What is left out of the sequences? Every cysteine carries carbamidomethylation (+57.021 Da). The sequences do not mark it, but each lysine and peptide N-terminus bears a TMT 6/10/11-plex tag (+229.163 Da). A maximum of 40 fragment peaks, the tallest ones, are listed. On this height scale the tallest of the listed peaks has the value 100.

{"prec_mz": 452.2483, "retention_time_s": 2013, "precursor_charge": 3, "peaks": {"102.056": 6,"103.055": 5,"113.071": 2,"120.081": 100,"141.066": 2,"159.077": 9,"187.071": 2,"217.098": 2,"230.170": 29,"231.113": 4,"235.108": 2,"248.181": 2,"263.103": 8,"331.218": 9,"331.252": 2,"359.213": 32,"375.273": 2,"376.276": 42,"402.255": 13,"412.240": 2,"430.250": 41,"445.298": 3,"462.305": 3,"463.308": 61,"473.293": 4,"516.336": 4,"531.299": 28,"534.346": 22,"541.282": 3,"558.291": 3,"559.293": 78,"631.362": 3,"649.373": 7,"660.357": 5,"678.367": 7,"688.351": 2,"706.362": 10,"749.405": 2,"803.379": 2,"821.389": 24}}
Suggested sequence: EAEFDASK (confident)
Mods: only the fixed ones
Elemental formula: C54[13C]8H97N11[15N]2O20
Share of listed intensity explained: 94%
Backbone bonds with an ion: 7 of 7
Organism: Mus musculus
Residues whose order the peaks leave open: none
Ions assigned: E immonium 102.06; F immonium 120.08; internal AS-H2O 141.07; internal AS 159.08; internal DA 187.07; whole tag 230.17; internal FD-CO 235.11; internal FD 263.10; a1 331.22; b1 359.21; y1 376.28; a2 402.26; b2-H2O 412.24; b2 430.25; y2-H2O 445.30; y2 463.31; y3-H2O 516.34; a3 531.30; y3 534.35; b3-H2O 541.28; b3 559.29; y4-H2O 631.36; y4 649.37; a4 678.37; b4-H2O 688.35; b4 706.36; b5-H2O 803.38; b5 821.39

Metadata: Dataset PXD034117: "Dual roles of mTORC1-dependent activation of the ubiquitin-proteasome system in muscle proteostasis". The material is from Mus musculus. Sample conditions: material: skeletal muscle. The protein sample was treated with trypsin for digestion. MS/MS acquired on Q Exactive HF.